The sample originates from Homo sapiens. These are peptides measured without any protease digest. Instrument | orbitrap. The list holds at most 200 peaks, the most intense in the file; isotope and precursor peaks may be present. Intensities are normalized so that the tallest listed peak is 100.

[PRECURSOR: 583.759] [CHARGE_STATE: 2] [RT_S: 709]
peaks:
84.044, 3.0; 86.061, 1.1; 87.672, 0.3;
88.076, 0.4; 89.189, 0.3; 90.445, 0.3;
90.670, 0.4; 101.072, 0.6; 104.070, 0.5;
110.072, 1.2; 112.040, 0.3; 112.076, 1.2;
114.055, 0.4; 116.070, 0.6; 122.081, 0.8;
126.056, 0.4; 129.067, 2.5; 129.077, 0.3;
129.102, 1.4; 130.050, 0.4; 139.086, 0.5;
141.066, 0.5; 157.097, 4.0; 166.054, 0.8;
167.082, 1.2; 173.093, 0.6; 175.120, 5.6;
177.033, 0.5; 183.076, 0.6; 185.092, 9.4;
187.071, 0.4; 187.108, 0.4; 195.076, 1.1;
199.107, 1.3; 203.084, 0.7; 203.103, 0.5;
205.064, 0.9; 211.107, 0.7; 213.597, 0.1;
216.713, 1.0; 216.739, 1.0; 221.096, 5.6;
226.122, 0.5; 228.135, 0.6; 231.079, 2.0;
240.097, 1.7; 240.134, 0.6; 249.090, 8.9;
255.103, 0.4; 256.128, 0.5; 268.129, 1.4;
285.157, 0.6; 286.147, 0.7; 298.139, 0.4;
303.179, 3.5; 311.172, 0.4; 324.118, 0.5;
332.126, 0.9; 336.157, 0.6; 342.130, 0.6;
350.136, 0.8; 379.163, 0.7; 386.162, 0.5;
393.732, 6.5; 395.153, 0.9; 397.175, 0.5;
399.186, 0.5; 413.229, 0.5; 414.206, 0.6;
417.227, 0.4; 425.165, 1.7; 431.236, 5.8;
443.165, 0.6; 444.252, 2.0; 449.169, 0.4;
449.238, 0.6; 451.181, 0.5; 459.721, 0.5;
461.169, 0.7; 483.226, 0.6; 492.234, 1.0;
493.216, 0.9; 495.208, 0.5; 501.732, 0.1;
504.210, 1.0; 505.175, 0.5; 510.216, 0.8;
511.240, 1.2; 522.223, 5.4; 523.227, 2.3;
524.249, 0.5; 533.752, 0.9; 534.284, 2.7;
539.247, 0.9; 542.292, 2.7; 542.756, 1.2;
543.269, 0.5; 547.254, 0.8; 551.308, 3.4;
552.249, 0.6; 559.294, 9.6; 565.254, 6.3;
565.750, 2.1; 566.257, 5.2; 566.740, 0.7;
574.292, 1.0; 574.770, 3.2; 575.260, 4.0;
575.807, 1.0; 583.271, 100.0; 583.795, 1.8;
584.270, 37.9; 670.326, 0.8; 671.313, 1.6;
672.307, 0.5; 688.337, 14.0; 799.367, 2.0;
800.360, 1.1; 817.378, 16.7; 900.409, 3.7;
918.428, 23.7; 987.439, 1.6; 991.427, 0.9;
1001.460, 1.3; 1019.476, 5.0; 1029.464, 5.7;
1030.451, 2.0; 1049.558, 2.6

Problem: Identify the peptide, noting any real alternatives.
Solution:
* M(+15.99)TTEEQQQR | high

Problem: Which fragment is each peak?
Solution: 84.04 Imm-E-H2O; 101.07 Imm-Q; 175.12 y1; 185.09 b2-CH4SO; 203.10 int TT; 221.10 a2; 231.08 b2-H2O; 249.09 b2; 286.15 y2-NH3; 303.18 y2; 332.13 b3-H2O; 336.16 y5-NH3 2+; 350.14 b3; 413.23 y3-H2O; 414.21 y3-NH3; 431.24 y3; 459.72 y7 2+; 461.17 b4-H2O; 501.73 y8-NH3 2+; 559.29 y4; 670.33 y5-H2O; 671.31 y5-NH3; 688.34 y5; 799.37 y6-H2O; 800.36 y6-NH3; 817.38 y6; 900.41 y7-H2O; 918.43 y7; 1001.46 y8-H2O; 1019.48 y8